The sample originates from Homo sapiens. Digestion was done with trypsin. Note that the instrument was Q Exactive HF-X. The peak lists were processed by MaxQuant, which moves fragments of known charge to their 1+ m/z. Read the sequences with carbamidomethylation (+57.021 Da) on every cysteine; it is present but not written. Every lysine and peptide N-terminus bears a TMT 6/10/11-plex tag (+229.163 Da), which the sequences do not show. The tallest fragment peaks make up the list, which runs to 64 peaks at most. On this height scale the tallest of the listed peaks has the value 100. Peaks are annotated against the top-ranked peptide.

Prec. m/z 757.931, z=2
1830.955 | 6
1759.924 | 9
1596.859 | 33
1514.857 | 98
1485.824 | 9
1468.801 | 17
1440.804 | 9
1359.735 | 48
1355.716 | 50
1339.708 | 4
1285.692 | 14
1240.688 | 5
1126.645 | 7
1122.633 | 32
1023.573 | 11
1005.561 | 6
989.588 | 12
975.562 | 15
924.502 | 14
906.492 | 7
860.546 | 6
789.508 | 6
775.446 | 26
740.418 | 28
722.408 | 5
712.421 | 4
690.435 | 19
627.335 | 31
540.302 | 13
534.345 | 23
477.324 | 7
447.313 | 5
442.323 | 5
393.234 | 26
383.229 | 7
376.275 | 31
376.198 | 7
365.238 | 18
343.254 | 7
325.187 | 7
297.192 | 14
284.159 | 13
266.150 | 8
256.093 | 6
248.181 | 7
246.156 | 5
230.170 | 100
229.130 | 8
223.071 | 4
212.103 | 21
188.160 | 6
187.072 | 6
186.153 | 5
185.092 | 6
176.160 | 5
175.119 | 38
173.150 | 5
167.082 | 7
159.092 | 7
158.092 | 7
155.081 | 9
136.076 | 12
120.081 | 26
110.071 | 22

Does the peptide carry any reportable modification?
Nope.

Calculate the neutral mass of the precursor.
1513.847 Da [(m/z − 1.00728) × 2].

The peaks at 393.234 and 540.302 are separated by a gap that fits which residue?
Gap: 147.068 | Match: phenylalanine (F) | Residue mass: 147.068

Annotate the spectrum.
y1 (175.119); y2 (246.156); y7 (775.446); y9 (975.562); b1 (393.234); b2 (540.302); b3 (627.335); b4 (740.418); b6 (924.502); b7 (1023.573); b8 (1122.633); y1-NH3 (158.092); y2-NH3 (229.130); y3-NH3 (376.198); b4-H2O (722.408); b6-H2O (906.492); b7-H2O (1005.561); a1 (365.238); a4 (712.421); p (1514.857); internal PSV-H2O (266.150); internal PSV (284.159); internal PSVV (383.229); imm. F (120.081); imm. Y (136.076); tag ion (230.170)

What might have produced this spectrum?
YFSLPSVVFAR
Confidence in the match: 99%

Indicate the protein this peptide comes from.
UDP-glucuronosyltransferase 1A7 (UGT1A7, Q9HAW7), residues 160 to 170; number of other genes with the same peptide: 2.